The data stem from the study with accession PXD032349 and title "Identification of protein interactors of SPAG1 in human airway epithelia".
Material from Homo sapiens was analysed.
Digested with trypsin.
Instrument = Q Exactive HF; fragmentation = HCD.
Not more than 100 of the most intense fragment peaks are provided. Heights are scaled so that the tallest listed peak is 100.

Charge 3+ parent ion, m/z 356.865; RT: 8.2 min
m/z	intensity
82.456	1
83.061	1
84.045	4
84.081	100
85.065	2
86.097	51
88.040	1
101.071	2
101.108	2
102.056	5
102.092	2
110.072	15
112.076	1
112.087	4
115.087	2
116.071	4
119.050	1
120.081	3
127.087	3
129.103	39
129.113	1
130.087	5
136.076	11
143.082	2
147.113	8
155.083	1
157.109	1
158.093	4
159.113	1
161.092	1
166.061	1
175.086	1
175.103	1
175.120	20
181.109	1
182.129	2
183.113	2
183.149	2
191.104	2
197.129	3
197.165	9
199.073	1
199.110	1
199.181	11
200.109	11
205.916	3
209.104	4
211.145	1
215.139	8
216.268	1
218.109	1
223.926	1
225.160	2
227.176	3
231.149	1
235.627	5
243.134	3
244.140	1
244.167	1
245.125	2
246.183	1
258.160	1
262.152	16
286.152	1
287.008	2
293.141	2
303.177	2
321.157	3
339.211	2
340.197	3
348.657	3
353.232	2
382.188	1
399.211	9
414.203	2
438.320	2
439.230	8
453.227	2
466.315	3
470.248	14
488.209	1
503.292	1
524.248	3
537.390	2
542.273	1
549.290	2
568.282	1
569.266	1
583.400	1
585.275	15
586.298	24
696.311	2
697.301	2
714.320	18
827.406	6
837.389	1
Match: KILEDAHSR [firm, 99%]
Modified residues: none; Formula: C45H77N15O15; Protein match: Unconventional myosin-Vb (MYO5B, Q9ULV0); Neutral mass: 1067.573 Da; Order taken from the database: K1-I2
Ion assignments:
84.045 E-H2O immonium
84.081 K-NH3 immonium
86.097 L/I immonium
88.040 D immonium
101.108 a1
102.056 E immonium
110.072 H immonium
112.087 R-NH3 immonium
129.113 R immonium
157.109 y1-H2O
158.093 y1-NH3
175.120 y1
191.104 y3-H2O^2
200.109 y3^2
225.160 b2-NH3
235.627 y4^2
244.140 y2-H2O
245.125 y2-NH3
262.152 y2
293.141 y5^2
348.657 y6-H2O^2
382.188 y3-NH3
399.211 y3
414.203 y7^2
439.230 b8-NH3^2
470.248 y4
585.275 y5
696.311 y6-H2O
714.320 y6
827.406 y7